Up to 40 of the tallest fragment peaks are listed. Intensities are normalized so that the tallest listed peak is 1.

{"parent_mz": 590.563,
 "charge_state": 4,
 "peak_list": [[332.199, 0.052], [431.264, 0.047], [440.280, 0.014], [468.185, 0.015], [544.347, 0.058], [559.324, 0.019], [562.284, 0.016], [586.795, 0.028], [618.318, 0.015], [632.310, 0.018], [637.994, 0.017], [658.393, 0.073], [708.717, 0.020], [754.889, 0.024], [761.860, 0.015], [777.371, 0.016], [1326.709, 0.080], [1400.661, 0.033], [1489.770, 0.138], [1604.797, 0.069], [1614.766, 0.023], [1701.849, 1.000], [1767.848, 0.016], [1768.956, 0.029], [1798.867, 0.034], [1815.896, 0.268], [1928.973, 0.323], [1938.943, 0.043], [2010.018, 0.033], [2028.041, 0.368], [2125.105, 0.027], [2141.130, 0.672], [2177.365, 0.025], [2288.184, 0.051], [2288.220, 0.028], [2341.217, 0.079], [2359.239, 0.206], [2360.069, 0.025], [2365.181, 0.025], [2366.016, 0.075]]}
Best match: AFIVLNPDYK[hydroxyisobutyryl]SHDQEQLKK, toss-up, 50% or AFIVLNPDYKSHDQEQLK[hydroxyisobutyryl]K, long shot, 35%
From protein: Acyl-coenzyme A synthetase ACSM3, mitochondrial (Acsm3, Q3UNX5)
Position in protein: 516-534
Taxon: Mus musculus
Neutral mass: 2358.223 Da
Peaks accounted for (first sequence):
ion	m/z
b3	332.199
b4	431.264
int SHDQ	468.185
b5	544.347
b6	658.393
y10	1326.709
y11	1489.770
y12	1604.797
y13	1701.849
y14-NH3	1798.867
y14	1815.896
y15	1928.973
y16-H2O	2010.018
y16	2028.041
y17	2141.130
y18	2288.184
p	2359.239

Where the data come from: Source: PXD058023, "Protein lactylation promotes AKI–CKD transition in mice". Sample organism: Mus musculus. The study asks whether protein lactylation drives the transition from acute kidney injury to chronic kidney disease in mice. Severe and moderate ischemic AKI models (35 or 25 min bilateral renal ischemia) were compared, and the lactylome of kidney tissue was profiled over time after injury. Conditions of this sample: material: kidney. The protein sample was treated with trypsin for digestion. Analysis was carried out on timsTOF Pro. Multiply charged fragments may be listed at their singly charged m/z, since the data were charge-deconvoluted.